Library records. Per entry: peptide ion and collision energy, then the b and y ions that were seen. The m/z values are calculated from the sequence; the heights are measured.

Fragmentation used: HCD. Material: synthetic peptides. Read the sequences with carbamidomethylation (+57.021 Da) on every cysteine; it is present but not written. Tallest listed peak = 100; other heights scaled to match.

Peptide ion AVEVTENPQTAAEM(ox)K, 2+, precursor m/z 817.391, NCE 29
891.424: I = 100 [y8]
300.155: I = 67 [b3]
1235.557: I = 52 [y11]
1005.467: I = 42 [y9]
171.113: I = 40 [b2]
1134.510: I = 28 [y10]
494.228: I = 26 [y4]
399.224: I = 18 [b4]
666.313: I = 16 [y6]
1334.626: I = 14 [y12]
565.265: I = 13 [y5]
294.148: I = 13 [y2]
500.271: I = 12 [b5]
423.191: I = 11 [y3]
743.357: I = 7 [b7]
1463.668: I = 6 [y13]
629.314: I = 5 [b6]
794.371: I = 5 [y7]
446.216: I = 5 [y8++]
147.113: I = 4 [y1]
503.237: I = 4 [y9++]
618.282: I = 3 [y11++]
1069.516: I = 2 [b10]
667.816: I = 2 [y12++]
1211.590: I = 1 [b12]
732.338: I = 1 [y13++]
840.410: I = 1 [b8]

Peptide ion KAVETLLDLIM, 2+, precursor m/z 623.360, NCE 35
870.493: I = 100 [b8]
983.577: I = 90 [b9]
150.058: I = 75 [y1]
263.142: I = 34 [y2]
755.466: I = 26 [b7]
642.382: I = 25 [b6]
1096.661: I = 15 [b10]
428.250: I = 10 [b4]
299.208: I = 10 [b3]
529.298: I = 7 [b5]

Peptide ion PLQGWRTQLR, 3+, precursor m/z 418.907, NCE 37
175.119: I = 100 [y1]
579.331: I = 57 [y9++]
522.789: I = 46 [y8++]
517.309: I = 31 [y4]
458.759: I = 24 [y7++]
288.203: I = 10 [y2]
416.262: I = 9 [y3]
211.144: I = 9 [b2]
430.248: I = 4 [y6++]
484.259: I = 3 [b8++]
337.209: I = 2 [y5++]
967.511: I = 2 [b8]
339.203: I = 1 [b3]
839.452: I = 1 [b7]

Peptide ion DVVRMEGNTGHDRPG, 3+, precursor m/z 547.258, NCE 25
638.300: I = 100 [y6]
581.279: I = 90 [y5]
713.336: I = 89 [y13++]
291.143: I = 83 [y5++]
444.220: I = 81 [y4]
370.178: I = 62 [y7++]
901.420: I = 57 [b8]
319.654: I = 52 [y6++]
215.103: I = 39 [b2]
1059.489: I = 39 [b10]
598.777: I = 39 [b11++]
455.710: I = 37 [y9++]
739.348: I = 33 [y7]
730.355: I = 33 [b6]
787.377: I = 27 [b7]
501.737: I = 27 [b9++]
734.341: I = 26 [b13++]
656.291: I = 24 [b12++]
329.193: I = 24 [y3]
585.751: I = 21 [y11++]
173.092: I = 19 [y2]
663.802: I = 13 [y12++]
427.199: I = 12 [y8++]
1002.467: I = 10 [b9]
451.213: I = 10 [b8++]
530.248: I = 9 [b10++]
314.171: I = 7 [b3]
910.413: I = 6 [y9]
601.313: I = 6 [b5]
470.272: I = 6 [b4]